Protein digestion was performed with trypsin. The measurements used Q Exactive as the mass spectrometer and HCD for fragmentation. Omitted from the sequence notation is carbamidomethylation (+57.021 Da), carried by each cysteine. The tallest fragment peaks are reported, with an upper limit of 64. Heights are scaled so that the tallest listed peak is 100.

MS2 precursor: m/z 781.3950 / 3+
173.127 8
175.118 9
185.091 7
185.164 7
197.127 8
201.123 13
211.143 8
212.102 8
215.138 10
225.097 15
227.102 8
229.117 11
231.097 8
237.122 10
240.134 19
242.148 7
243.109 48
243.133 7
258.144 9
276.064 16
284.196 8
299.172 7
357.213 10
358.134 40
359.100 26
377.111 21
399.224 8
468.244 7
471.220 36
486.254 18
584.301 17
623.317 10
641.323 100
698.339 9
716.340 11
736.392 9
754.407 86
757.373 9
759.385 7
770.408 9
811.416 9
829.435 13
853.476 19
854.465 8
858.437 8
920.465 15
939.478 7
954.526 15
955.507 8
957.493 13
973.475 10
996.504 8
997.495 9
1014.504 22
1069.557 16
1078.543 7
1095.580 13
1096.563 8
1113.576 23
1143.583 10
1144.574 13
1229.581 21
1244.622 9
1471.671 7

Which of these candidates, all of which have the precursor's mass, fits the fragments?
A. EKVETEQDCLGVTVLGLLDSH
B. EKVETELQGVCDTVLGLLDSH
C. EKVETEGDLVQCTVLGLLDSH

B: EKVETELQGVCDTVLGLLDSH. Count the b and y ions that match: 12 for A, 19 for B and 12 for C.

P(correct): 0.90
Ion assignments:
173.13 → internal TV-CO
201.12 → internal TV
215.14 → internal EL-CO
225.10 → y2-H2O
229.12 → internal VE
231.10 → internal ET
240.13 → b2-H2O
242.15 → internal LQ
243.11 → y2
243.13 → internal EL
258.14 → b2
276.06 → internal CD
284.20 → internal LGL
299.17 → internal LQG
357.21 → b3
358.13 → y3
359.10 → internal CDT-H2O
377.11 → internal CDT
399.22 → internal GLLD
468.24 → b4-H2O
471.22 → y4
486.25 → b4
584.30 → y5
623.32 → y6-H2O
641.32 → y6
698.34 → b6-H2O
716.34 → b6
736.39 → y7-H2O
754.41 → y7
757.37 → y14++
811.42 → b7-H2O
829.44 → b7
853.48 → y8
939.48 → b8-H2O
954.53 → y9
957.49 → b8
996.50 → b9-H2O
997.50 → b9-NH3
1014.50 → b9
1069.56 → y10
1095.58 → b10-H2O
1096.56 → b10-NH3
1113.58 → b10
1229.58 → y11
1471.67 → b13-H2O